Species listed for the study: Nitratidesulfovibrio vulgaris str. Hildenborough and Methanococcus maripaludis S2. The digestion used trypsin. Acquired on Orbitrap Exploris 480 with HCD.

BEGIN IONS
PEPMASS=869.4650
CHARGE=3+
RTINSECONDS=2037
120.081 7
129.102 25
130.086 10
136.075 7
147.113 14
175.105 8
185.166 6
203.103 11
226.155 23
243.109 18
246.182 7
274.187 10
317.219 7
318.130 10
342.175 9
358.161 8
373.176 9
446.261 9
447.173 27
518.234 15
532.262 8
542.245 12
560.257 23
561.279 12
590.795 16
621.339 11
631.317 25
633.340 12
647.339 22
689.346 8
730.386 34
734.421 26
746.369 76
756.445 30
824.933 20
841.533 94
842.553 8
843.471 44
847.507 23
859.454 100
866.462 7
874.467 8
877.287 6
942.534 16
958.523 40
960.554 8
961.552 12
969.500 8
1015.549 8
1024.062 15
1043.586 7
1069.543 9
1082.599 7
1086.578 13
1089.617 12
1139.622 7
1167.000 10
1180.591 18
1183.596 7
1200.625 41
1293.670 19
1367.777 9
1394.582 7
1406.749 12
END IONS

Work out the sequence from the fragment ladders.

For precursor m/z 869.4650 and charge 3+: neutral mass 2605.373 Da.

The y-ion series, read from the C-terminus, with a start of 19.018 (water plus a proton):
y1 147.113: +128.095 = K
y2 246.182: +99.069 = V
y3 317.219: +71.037 = A
y4 446.261: +129.042 = E
y6 689.346: +243.085 = maybe D + Q, or E + N, or G + W; order not shown
y7 746.369: +57.023 = G
y8 859.454: +113.085 = L/I
y9 958.523: +99.069 = V
y10 1086.578: +128.055 = Q
y11 1200.625: +114.047 = N
What is left from the last y ion to MH+: 1405.76 = an unread stretch

The b-ion series, read from the N-terminus, with a start of 1.007 (one proton):
b2 203.103: +202.096 = maybe A + M, or C + V, or T + T; order not shown
b3 318.130: +115.027 = D
b4 447.173: +129.043 = E
b5 560.257: +113.084 = L/I
b ion 1180.591: +620.334 = an unread stretch
b ion 1293.670: +113.079 = L/I
b ion 1406.749: +113.079 = L/I

Reading, N- to C-terminus: <202.096>DEL<620.334>LLNQVLG<243.085>EAVK (unresolved stretches are given as masses). Each L may be isoleucine.

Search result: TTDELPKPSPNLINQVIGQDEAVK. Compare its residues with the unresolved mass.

TT weighs 202.095, for the gap of 202.096.
PKPSPN weighs 620.328, for the gap of 620.334.
QD weighs 243.086, for the gap of 243.085.
The peptide's calculated mass is 2605.360 Da.

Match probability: 99%
Peak identities:
147.113  y1
246.182  y2
317.219  y3
446.261  y4
689.346  y6
746.369  y7
859.454  y8
958.523  y9
1086.578  y10
1200.625  y11
1024.062  y19 2+
203.103  b2
318.130  b3
447.173  b4
560.257  b5
1180.591  b11
590.795  b11 2+
1293.670  b12
647.339  b12 2+
1406.749  b13
824.933  b15 2+
874.467  b16 2+
129.102  y1-H2O
130.086  y1-NH3
1183.596  y11-NH3
1015.549  y19-NH3 2+
542.245  b5-H2O
532.262  a5
226.155  int PK
243.109  int NQ
358.161  int DEL
621.339  int PKPSPN